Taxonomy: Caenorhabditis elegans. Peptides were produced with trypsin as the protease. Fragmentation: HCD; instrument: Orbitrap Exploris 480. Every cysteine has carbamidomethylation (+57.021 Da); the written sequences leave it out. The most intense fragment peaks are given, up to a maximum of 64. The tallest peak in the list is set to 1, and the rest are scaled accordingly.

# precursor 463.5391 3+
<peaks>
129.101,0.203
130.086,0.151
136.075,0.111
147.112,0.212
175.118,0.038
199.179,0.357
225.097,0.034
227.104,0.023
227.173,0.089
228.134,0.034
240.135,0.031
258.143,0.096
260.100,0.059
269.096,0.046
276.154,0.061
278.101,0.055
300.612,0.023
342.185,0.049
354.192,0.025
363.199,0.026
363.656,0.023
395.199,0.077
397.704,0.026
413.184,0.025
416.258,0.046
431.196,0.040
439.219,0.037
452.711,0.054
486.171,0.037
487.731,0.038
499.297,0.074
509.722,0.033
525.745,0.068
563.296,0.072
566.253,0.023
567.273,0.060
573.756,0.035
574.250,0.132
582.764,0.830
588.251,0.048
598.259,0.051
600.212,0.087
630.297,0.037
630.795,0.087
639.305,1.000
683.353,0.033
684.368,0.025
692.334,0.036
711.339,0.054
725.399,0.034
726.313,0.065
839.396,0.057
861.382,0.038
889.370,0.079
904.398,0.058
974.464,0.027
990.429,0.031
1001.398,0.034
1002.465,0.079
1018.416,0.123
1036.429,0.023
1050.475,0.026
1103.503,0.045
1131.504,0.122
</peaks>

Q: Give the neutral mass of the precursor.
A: It comes to 1387.595 Da, via (m/z − 1.00728) × 3.

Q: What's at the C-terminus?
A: The residue is arginine (R).

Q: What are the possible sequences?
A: HSM(ox)NNPEM(ox)LQR
Reliability: firm

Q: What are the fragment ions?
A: y1 at 175.118, y3 at 416.258, y4 at 563.296, y5 at 692.334, y6++ at 395.199, y9++ at 582.764, b2 at 225.097, b4 at 486.171, b5 at 600.212, b5++ at 300.612, y4-CH4SO at 499.297, y6-CH4SO++ at 363.199, y9-H2O++ at 573.756, y9-NH3++ at 574.250

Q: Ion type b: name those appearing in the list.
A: b2, b4 and b5.